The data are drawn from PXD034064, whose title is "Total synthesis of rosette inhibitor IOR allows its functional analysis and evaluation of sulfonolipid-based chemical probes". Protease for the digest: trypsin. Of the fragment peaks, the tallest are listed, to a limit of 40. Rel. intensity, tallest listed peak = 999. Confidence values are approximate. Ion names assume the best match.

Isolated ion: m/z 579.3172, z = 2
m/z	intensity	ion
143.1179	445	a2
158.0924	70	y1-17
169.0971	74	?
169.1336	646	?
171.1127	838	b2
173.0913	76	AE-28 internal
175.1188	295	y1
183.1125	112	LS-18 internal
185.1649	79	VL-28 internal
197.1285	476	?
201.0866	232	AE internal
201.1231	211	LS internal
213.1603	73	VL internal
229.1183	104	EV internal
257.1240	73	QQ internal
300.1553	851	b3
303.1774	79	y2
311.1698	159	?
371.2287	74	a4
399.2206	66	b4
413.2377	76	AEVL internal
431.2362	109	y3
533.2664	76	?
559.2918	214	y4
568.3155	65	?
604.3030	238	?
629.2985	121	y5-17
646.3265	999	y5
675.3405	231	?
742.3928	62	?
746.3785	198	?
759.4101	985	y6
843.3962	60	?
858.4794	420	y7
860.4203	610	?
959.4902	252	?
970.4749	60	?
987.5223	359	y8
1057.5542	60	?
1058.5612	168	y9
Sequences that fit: {"VAEVLSQQQR": "very high"}
Modifications: none
Monoisotopic mass: 1156.6200 Da
Error: -0.2 ppm
Bond coverage: 9 of 9
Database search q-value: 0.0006
Source protein: Midasin (PTSG_00559, F2TWU0)
Position in protein: 5526-5535
Species: Salpingoeca rosetta
Neutral mass: 1156.620 Da
Order not fixed by the main ion series: none
Apparently also in the isolation window: VPVNAAAATGER, charge 2, m/z 578.31; its peaks: 197.1285 is b2 | 533.2664 is y5 | 604.3030 is y6 | 675.3405 is y7 | 746.3785 is y8 | 860.4203 is y9 | 959.4902 is y10